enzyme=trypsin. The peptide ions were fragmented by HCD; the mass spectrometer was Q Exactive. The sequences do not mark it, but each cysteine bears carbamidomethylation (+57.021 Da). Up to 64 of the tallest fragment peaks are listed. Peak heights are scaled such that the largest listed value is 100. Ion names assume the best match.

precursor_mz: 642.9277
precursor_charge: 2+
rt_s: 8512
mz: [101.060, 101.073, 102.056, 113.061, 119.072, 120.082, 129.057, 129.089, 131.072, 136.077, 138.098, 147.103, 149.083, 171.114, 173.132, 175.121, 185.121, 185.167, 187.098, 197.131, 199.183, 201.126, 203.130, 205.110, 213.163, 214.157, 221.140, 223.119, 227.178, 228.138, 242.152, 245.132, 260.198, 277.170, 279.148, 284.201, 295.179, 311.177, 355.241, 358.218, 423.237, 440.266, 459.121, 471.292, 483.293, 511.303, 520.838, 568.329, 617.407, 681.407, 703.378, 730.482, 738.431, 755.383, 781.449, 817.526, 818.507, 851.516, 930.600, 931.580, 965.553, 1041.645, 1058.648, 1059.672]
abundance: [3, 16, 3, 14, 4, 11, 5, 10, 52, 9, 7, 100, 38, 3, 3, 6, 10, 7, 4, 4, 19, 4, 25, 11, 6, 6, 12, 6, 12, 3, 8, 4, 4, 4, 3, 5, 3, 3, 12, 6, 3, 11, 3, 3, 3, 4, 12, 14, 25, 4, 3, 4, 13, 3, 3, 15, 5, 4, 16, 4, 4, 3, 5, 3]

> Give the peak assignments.
y2 (260.20) | y5 (617.41) | y6 (730.48) | y7 (817.53) | y8 (930.60) | y9 (1058.65) | b2 (227.18) | b3 (355.24) | y9-NH3 (1041.65) | y9-H2O^2 (520.84) | a2 (199.18) | immonium Q (101.07) | immonium F (120.08)

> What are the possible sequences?
#1 LLQISIPFLLK [0.99]

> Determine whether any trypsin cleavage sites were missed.
None were missed.

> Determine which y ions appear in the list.
y2, y5, y6, y7, y8 and y9.